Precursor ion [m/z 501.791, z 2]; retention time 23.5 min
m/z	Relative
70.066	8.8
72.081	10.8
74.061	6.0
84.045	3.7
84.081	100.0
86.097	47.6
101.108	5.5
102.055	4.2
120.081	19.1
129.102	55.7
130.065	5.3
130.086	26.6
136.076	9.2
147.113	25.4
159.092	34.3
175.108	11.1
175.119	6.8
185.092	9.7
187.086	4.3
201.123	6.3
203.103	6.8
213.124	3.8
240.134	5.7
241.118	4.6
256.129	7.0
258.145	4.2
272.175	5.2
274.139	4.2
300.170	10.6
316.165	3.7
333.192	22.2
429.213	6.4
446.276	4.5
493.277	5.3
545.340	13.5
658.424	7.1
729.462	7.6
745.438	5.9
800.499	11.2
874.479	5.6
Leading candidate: KELWIWK [99%]
Modified residues: none | Formula: C51H75N11O10 | Monoisotopic mass: 1001.5698 Da | Matched intensity: 68% | Organism: Acetivibrio thermocellus | Precursor neutral mass: 1001.567 Da | Stretches of unproven order: L3-W4
Assigned peaks: imm E-H2O (84.045), imm K-NH3 (84.081), imm L/I (86.097), a1 (101.108), imm E (102.055), y1-H2O (129.102), y1-NH3 (130.086), y1 (147.113), imm W (159.092), b2-H2O (240.134), b2-NH3 (241.118), b2 (258.145), y2-NH3 (316.165), y2 (333.192), int. ELW (429.213), y3 (446.276), precursor-NH3^2 (493.277), y5 (745.438), y6 (874.479)

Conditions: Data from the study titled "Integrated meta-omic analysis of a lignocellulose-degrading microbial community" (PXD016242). The sample: organism: SEM1b microbial consortium (Ruminiclostridium thermocellum, Coprothermobacter proteolyticus, Methanothermobacter thermautotrophicus and others); material: cells from culture; medium: spruce cellulose medium; time: 13 h. Proteolysis: trypsin. MS/MS on Q Exactive, fragmentation by HCD.